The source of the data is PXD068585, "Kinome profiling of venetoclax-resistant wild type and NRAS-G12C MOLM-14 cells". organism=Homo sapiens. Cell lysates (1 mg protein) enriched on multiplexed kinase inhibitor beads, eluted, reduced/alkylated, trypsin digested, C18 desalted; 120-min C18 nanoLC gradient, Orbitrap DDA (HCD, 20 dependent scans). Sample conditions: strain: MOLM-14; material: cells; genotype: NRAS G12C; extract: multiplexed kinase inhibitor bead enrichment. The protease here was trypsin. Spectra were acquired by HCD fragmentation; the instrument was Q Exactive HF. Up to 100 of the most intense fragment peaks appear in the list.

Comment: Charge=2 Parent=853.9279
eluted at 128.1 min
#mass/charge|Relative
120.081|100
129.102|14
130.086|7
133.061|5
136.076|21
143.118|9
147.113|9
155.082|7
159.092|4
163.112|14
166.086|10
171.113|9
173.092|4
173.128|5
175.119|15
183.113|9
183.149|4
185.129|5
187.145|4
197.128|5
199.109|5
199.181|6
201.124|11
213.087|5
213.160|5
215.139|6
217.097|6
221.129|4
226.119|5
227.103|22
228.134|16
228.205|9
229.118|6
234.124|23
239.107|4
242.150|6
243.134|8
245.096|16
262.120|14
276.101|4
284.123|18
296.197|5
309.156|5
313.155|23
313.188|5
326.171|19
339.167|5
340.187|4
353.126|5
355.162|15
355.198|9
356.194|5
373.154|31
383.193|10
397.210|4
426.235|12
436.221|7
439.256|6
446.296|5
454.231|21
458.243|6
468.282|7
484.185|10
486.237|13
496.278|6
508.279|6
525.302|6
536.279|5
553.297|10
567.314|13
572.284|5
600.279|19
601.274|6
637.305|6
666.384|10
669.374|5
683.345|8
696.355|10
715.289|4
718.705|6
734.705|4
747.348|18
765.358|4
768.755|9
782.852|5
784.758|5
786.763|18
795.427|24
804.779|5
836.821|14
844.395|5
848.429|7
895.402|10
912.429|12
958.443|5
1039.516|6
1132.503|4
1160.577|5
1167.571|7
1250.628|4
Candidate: VAGPEVLEPM(ox)QLNFF (almost certain, 98%)
Molecular formula: C79H119N17O23S
Theoretical neutral mass: 1705.8385 Da
Mass error: +1.6 ppm
Share of listed intensity explained: 47%
Bonds covered: 10 of 14
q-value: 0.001
Protein match: Serine/threonine-protein kinase Nek9 (NEK9, Q8TD19)
Location: 463-477
Species: Homo sapiens
Neutral mass: 1705.841 Da
Cleavage: one end was not made by the enzyme
Residues the ladder does not order: V1-A2, P4-E5, P9-M10, L12-N13
Annotation:
120.081  imm F
143.118  a2
166.086  y1
171.113  b2
226.119  internal AGP
228.134  b3
284.123  internal GPE
313.155  y2
326.171  internal PEV
340.187  internal LEP
355.162  internal AGPE
356.194  internal QLN
373.154  internal PM(ox)Q
383.193  internal GPEV
426.235  a5
436.221  b5-H2O
439.256  internal PEVL
454.231  b5
486.237  internal PM(ox)QL
525.302  a6
553.297  b6
600.279  internal PM(ox)QLN
666.384  b7
747.348  internal PM(ox)QLNF
795.427  b8
848.429  y7-CH4SO
895.402  y7-NH3
912.429  y7
1039.516  b10
1167.571  b11